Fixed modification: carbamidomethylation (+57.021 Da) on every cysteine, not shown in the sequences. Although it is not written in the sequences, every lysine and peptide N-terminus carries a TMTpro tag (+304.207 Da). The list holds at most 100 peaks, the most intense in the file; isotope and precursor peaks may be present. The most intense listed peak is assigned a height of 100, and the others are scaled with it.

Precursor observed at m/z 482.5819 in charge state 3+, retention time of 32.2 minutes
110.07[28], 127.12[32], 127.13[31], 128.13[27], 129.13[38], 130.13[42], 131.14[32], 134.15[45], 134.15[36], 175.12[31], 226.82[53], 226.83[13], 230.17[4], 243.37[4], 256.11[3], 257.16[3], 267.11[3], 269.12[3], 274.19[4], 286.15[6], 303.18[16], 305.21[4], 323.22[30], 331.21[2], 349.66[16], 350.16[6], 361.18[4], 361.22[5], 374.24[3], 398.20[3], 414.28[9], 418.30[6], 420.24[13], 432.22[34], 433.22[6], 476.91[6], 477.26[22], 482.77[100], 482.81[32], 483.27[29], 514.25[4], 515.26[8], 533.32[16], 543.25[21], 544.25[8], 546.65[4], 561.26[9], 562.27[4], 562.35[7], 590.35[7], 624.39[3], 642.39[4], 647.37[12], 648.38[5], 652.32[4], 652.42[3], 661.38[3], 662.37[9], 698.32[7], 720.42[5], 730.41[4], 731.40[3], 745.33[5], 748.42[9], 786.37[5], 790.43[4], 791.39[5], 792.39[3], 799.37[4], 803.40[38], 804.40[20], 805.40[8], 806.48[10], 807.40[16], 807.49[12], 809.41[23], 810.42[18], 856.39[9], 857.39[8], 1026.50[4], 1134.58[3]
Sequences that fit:
* DGIGTHT[+27.9949]AADR | fairly confident, 90%
Calculated monoisotopic mass: 1444.7231 Da; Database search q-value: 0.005; Protein: Leucine dehydrogenase (Bd2028, Q6MLI1); Protein positions: 333-343; Species: Bdellovibrio bacteriovorus; Measured neutral mass: 1444.724 Da
Peak assignments: 110.07: immonium H, 127.12: reporter ion, 127.13: reporter ion, 128.13: reporter ion, 129.13: reporter ion, 130.13: reporter ion, 131.14: reporter ion, 134.15: reporter ion, 134.15: reporter ion, 175.12: y1, 267.11: internal HT[+27.9949], 305.21: tag ion, 349.66: y6++, 350.16: y6++ M+1, 361.18: y3, 420.24: b1, 432.22: y4, 433.22: y4 M+1, 477.26: b2, 543.25: y5-H2O, 544.25: y5-H2O M+1, 561.26: y5, 562.27: y5 M+1, 562.35: a3, 590.35: b3, 647.37: b4, 648.38: b4 M+1, 698.32: y6, 720.42: a5, 730.41: b5-H2O, 748.42: b5, 799.37: y7, 856.39: y8, 857.39: y8 M+1, 1026.50: y10

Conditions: Digestion: trypsin. Analysis was carried out on Orbitrap Fusion Lumos.